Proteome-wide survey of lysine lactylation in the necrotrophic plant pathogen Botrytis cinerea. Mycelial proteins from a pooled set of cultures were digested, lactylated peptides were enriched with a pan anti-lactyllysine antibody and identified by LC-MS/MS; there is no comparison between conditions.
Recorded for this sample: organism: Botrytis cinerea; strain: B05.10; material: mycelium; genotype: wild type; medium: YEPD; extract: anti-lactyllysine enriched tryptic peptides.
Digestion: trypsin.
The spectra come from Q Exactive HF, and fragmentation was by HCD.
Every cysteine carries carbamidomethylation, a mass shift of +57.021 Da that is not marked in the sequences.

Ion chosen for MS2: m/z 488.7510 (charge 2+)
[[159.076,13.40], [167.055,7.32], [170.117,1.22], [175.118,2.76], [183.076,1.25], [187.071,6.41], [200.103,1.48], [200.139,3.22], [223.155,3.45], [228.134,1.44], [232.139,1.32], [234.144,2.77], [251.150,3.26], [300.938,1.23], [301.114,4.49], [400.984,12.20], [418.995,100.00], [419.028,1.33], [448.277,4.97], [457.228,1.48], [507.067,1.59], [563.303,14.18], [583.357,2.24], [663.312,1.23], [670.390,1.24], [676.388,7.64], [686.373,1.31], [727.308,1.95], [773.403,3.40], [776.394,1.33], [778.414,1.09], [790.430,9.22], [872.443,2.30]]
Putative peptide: DANIDK(hib)SK
Estimated probability: 0.90
Calculated monoisotopic mass: 975.4873 Da
Error: +0.2 ppm
Intensity explained: 30%
Cleavages seen: 5 of 7
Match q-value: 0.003
Order not shown by the fragments: D1-A2, S7-K8
What each peak is:
y4	563.303
a2	159.076
y6	790.430
y5	676.388
b2	187.071
y3	448.277
b3	301.114
y6-17	773.403
y2	234.144